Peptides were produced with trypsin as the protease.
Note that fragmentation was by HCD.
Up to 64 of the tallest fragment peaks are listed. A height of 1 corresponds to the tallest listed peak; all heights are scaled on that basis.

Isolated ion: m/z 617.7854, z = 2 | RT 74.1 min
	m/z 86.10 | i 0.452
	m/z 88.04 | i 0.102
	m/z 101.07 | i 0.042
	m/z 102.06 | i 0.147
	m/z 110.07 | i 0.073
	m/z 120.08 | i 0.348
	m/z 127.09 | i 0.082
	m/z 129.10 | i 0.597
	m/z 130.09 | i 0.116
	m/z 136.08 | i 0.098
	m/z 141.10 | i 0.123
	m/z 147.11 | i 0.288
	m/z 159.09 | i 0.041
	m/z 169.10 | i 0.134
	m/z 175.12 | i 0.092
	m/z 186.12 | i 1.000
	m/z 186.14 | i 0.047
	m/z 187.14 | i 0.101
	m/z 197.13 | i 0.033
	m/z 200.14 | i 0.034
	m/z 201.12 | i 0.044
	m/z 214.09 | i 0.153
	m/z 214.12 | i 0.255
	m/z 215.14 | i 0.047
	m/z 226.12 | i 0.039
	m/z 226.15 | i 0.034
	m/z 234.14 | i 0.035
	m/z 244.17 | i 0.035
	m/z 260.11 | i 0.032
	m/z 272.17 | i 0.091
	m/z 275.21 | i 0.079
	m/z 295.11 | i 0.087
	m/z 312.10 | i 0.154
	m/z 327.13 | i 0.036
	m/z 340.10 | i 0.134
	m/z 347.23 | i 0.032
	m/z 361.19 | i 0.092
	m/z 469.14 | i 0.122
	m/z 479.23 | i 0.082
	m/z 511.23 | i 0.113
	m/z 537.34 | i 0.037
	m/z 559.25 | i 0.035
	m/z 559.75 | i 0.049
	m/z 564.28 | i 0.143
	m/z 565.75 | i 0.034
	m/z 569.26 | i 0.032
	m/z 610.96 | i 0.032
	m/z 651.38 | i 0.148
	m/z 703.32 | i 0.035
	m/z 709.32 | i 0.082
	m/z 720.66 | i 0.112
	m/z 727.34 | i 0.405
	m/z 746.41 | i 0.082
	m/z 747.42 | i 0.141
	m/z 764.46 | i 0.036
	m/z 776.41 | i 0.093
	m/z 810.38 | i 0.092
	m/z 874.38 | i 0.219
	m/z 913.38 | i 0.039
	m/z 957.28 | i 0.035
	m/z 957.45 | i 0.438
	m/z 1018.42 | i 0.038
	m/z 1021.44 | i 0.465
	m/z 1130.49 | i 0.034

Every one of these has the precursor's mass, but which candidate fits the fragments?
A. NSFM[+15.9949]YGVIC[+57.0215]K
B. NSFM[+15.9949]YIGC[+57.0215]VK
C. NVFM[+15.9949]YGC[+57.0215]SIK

Answer: C (NVFM[+15.9949]YGC[+57.0215]SIK). Matched b and y ion counts: 1 for A, 1 for B and 9 for C.

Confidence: 99%
Ion assignments: imm L/I 86.10 | imm F 120.08 | y1-H2O 129.10 | y1-NH3 130.09 | imm Y 136.08 | y1 147.11 | a2 186.12 | internal SI 201.12 | b2 214.12 | internal FM[+15.9949] 295.11 | y3 347.23 | b3 361.19 | y8-CH4SO++ 479.23 | y8++ 511.23 | y5 564.28 | y6 727.34 | y7-CH4SO 810.38 | y7 874.38 | y8-CH4SO 957.45 | y8 1021.44